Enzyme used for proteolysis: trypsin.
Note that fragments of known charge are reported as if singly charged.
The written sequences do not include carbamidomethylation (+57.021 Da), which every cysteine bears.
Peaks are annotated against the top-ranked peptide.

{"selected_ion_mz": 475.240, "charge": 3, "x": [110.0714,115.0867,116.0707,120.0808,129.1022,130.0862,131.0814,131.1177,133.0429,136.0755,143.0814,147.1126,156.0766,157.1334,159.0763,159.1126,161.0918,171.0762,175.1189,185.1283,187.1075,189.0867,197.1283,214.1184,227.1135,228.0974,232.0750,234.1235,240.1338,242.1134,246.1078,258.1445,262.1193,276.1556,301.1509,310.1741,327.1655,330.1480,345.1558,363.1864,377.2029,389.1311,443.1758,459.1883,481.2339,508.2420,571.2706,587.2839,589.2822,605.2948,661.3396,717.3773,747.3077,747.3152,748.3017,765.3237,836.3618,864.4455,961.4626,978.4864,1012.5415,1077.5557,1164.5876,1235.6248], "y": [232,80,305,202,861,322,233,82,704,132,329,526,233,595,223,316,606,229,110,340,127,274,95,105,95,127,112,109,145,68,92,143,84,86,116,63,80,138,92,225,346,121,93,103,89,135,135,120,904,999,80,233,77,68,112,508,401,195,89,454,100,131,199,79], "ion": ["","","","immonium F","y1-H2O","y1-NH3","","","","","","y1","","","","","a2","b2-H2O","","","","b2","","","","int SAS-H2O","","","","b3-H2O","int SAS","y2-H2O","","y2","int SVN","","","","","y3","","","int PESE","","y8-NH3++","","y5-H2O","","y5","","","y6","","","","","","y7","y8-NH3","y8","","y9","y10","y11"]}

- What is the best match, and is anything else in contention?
  TSASVNFKPESEK (near certain, 99%)

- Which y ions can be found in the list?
  y1, y2, y3, y5, y6, y7, y8, y9, y10 and y11.

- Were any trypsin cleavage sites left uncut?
  It has none.